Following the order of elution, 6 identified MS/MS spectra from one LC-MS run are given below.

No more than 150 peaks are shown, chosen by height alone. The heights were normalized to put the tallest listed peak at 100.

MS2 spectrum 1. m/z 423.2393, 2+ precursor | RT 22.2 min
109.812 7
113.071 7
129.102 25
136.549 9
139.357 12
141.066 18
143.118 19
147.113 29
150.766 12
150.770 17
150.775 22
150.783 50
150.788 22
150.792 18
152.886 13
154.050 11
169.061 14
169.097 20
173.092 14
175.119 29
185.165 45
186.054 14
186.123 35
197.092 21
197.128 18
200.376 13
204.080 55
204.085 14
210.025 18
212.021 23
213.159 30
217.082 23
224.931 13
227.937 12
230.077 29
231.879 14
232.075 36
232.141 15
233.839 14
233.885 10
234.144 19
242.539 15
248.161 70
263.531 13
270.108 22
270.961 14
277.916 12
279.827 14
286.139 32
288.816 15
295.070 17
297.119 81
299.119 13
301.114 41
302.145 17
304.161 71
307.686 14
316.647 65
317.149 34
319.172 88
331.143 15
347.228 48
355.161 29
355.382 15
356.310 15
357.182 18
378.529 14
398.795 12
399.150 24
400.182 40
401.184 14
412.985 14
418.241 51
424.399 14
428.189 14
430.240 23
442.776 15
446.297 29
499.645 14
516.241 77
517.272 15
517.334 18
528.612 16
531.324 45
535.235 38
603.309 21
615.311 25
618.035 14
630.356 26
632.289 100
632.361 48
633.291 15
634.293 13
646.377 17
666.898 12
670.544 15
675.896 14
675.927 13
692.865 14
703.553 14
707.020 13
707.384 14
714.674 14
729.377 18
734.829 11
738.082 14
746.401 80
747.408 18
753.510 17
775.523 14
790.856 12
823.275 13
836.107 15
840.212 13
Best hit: VNDAVVTK
Probability correct: 99%
Peak identities: 147.11 = y1 +K, 248.16 = y2 +T, 347.23 = y3 +V, 446.30 = y4 +V, 517.33 = y5 +A, 632.36 = y6 +D, 746.40 = y7 +N, 400.18 = b4, 129.10 = y1-H2O, 729.38 = y7-NH3, 197.09 = b2-NH3, 186.12 = a2, 401.18 = b4 M+1, 747.41 = y7 M+1

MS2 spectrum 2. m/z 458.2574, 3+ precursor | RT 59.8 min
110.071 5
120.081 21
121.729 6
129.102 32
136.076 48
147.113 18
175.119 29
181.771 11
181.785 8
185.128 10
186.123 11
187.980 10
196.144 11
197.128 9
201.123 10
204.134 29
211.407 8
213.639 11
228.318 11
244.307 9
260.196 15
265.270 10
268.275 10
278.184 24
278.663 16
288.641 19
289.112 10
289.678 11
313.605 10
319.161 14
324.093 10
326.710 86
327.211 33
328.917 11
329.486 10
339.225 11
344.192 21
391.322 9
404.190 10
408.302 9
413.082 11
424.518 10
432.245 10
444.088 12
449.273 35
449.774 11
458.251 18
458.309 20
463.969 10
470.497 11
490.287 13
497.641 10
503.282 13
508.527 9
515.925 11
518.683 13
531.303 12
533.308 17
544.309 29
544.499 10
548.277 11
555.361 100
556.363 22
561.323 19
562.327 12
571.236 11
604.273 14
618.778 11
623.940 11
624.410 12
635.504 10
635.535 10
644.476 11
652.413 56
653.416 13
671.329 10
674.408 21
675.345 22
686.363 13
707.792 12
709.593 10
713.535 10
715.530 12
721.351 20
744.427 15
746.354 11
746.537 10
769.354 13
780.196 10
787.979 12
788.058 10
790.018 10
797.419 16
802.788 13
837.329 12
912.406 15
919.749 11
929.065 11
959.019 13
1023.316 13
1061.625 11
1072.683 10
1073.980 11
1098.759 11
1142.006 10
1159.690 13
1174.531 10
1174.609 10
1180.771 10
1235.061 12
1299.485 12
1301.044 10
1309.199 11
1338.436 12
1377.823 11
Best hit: GKGDYTVPPAIVR
Probability correct: 90%
Peak identities: 175.12 = y1 +R, 555.36 = y5, 278.18 = y5^2, 652.41 = y6 +P, 326.71 = y6^2, 186.12 = b2 +GK, 721.35 = b7, 604.27 = b6-H2O, 136.08 = Imm-Y, 327.21 = y6^2 M+1, 556.36 = y5 M+1, 653.42 = y6 M+1

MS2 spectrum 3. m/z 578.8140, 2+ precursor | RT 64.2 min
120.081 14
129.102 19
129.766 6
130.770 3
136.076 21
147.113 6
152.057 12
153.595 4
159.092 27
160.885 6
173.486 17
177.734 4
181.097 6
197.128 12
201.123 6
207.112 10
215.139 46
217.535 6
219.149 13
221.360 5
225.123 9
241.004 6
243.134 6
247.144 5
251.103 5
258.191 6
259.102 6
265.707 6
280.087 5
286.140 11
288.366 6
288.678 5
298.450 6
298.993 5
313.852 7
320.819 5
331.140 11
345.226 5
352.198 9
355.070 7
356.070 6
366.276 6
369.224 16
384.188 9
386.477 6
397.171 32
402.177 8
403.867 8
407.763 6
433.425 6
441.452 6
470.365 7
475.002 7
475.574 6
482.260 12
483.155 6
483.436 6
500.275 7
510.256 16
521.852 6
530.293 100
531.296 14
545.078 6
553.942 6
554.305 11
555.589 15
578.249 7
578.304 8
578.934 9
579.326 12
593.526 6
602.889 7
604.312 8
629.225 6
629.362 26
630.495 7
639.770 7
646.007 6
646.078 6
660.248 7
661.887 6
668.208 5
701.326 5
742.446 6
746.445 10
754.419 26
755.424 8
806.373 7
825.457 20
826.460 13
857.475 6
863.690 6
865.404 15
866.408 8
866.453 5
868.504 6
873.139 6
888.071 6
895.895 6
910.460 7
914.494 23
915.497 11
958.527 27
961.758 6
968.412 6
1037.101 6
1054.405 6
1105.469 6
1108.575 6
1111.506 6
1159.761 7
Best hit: ELGDLVPSQAK
Probability correct: 99%
Peak identities: 147.11 = y1 +K, 530.29 = y5, 629.36 = y6 +V, 742.45 = y7 +L, 857.48 = y8 +D, 914.49 = y9 +G, 243.13 = b2 +EL, 129.10 = y1-H2O, 201.12 = y2-NH3, 225.12 = b2-H2O, 397.17 = b4-H2O, 510.26 = b5-H2O, 215.14 = a2, 286.14 = int. LGD, 384.19 = int. PSQA, 531.30 = y5 M+1, 915.50 = y9 M+1

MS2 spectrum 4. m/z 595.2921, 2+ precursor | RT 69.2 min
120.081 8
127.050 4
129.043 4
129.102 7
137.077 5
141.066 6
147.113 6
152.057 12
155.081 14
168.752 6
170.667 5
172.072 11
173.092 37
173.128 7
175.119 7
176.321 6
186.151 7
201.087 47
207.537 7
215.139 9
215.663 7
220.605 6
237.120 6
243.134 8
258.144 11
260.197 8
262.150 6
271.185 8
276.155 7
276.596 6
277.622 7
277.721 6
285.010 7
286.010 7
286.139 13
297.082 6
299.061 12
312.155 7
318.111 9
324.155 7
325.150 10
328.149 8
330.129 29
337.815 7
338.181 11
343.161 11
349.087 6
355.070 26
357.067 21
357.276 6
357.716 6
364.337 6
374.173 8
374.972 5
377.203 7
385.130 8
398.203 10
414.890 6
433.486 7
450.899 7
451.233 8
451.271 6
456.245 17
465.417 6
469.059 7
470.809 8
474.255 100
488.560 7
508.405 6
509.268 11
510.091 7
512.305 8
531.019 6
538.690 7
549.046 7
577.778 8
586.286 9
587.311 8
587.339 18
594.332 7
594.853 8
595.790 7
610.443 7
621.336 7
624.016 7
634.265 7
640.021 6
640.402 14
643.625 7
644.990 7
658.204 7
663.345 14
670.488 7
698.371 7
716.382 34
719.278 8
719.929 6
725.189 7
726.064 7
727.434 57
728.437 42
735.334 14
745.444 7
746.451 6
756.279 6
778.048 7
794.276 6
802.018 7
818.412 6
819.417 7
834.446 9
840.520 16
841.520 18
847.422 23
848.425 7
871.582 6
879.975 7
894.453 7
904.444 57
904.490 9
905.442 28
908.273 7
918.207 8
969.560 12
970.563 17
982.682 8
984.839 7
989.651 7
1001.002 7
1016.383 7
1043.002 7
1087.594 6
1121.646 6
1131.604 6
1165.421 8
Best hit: GDLGMEIPTEK
Probability correct: 99%
Peak identities: 147.11 = y1 +K, 276.16 = y2 +E, 377.20 = y3 +T, 474.26 = y4 +P, 587.34 = y5 +I, 716.38 = y6 +E, 847.42 = y7 +M, 904.44 = y8 +G, 509.27 = y9^2 +L, 286.14 = b3 +GDL, 343.16 = b4 +G, 129.10 = y1-H2O, 456.25 = y4-H2O, 698.37 = y6-H2O, 325.15 = b4-H2O, 258.14 = a3, 586.29 = p-H2O^2, 318.11 = int. GME, 328.15 = int. PTE, 374.17 = int. MEI, 848.43 = y7 M+1, 905.44 = y8 M+1

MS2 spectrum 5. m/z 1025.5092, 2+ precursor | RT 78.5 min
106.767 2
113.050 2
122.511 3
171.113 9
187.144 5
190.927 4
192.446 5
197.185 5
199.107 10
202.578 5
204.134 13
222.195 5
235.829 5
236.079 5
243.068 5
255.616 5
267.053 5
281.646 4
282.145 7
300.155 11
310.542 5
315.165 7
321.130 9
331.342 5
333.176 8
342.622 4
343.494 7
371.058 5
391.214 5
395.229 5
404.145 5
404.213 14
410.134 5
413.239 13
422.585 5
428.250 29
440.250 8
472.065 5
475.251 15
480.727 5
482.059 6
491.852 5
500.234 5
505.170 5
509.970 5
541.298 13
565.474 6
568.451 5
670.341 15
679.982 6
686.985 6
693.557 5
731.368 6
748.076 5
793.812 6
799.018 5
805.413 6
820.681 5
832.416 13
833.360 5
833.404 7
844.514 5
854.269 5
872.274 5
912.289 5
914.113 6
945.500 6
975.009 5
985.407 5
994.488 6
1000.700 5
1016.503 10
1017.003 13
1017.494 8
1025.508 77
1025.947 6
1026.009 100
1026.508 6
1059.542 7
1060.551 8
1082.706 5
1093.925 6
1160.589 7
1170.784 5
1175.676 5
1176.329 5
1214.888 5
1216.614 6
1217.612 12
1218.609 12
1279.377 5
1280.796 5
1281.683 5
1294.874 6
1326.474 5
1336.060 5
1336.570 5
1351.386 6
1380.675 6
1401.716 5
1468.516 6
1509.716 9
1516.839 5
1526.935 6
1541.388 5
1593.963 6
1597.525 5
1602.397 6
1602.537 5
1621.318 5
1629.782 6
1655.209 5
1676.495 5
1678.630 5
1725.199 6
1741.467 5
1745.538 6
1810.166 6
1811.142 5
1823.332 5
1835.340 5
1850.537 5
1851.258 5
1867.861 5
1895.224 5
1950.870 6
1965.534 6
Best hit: TPTLQEYGTNLTQQAAEGK
Probability correct: 99%
Peak identities: 204.13 = y2 +GK, 333.18 = y3 +E, 404.21 = y4 +A, 475.25 = y5 +A, 731.37 = y7 +QQ, 832.42 = y8 +T, 945.50 = y9 +L, 1059.54 = y10 +N, 1160.59 = y11 +T, 1217.61 = y12 +G, 1380.68 = y13 +Y, 1509.72 = y14 +E, 199.11 = b2 +TP, 300.16 = b3 +T, 413.24 = b4 +L, 541.30 = b5 +Q, 670.34 = b6 +E, 833.40 = b7 +Y, 1218.61 = b11, 315.17 = y3-H2O, 282.15 = b3-H2O, 395.23 = b4-H2O, 1629.78 = b15-NH3, 171.11 = a2, 805.41 = a7, 1016.50 = p-H2O^2, 1025.51 = p^2, 440.25 = int. PTLQ, 1017.00 = p-H2O^2 M+1, 1026.01 = p^2 M+1, 1026.51 = p^2 M+2, 1060.55 = y10 M+1

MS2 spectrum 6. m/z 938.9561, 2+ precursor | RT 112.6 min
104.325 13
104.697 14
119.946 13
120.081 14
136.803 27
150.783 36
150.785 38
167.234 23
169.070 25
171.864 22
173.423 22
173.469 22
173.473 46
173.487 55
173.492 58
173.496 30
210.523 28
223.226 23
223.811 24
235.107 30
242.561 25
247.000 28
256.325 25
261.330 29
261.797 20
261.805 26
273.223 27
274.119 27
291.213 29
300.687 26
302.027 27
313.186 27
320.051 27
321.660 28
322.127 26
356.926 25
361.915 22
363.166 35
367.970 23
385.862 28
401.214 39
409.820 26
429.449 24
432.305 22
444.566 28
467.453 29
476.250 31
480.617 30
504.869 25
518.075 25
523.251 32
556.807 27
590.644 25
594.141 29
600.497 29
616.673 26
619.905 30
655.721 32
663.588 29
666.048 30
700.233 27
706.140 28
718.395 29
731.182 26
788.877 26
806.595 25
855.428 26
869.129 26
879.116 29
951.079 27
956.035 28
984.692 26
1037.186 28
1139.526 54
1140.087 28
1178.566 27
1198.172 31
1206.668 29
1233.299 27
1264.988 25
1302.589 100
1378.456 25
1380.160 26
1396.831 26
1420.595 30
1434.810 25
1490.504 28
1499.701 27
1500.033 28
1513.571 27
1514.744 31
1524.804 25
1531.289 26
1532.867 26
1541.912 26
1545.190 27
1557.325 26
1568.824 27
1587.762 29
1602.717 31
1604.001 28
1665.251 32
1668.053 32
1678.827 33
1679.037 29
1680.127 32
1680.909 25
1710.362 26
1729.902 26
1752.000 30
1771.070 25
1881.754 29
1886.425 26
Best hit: YAQLVYNGFWFSPER
Probability correct: 90%
Peak identities: 401.21 = y3 +PER, 1139.53 = y9, 1302.59 = y10 +Y, 1514.74 = y12 +LV, 235.11 = b2 +YA, 363.17 = b3 +Q, 476.25 = b4 +L, 120.08 = Imm-F

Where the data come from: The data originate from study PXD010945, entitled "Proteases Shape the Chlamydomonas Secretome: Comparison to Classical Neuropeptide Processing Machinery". The analysed material came from Chlamydomonas reinhardtii. Conditions of this sample: material: soluble secretome of mating gametes; extract: SDS-PAGE gel slice, tryptic digest. The proteins underwent trypsin digestion. Mass spectrometer: Orbitrap Fusion.